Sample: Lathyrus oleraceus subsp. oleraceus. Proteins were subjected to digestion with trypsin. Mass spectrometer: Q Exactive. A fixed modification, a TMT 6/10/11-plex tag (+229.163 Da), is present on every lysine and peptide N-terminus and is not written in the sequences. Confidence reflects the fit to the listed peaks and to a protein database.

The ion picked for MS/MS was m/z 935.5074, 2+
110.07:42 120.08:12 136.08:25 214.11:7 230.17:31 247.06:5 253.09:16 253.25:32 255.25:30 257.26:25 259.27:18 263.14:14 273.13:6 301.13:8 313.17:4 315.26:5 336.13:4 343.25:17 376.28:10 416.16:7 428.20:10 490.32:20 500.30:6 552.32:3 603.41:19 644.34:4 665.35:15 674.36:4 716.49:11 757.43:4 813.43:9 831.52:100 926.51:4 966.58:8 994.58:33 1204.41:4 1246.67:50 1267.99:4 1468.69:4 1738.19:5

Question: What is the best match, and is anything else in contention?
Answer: LFILDYHDTFIPF
Assignment confidence: confident, 99%
Other possibilities: none found

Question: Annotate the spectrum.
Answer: 263.14 is y2 +PF | 343.25 is b1 +L | 490.32 is b2 +F | 603.41 is b3 +I | 716.49 is b4 +L | 831.52 is b5 +D | 994.58 is b6 +Y | 1246.67 is b8 +HD | 674.36 is b9++ +T | 665.35 is b9-H2O++ | 315.26 is a1 | 966.58 is a6 | 253.09 is int HD | 273.13 is int YH-CO | 301.13 is int YH | 416.16 is int DYH | 110.07 is Imm-H | 120.08 is Imm-F | 136.08 is Imm-Y | 230.17 is cleaved tag

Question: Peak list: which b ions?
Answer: b1, b2, b3, b4, b5, b6, b8 and b9.

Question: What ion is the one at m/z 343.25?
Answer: The peak at m/z 343.25 is the ion b1, which here means the first residue (L), charge 1+.

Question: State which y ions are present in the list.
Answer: y2.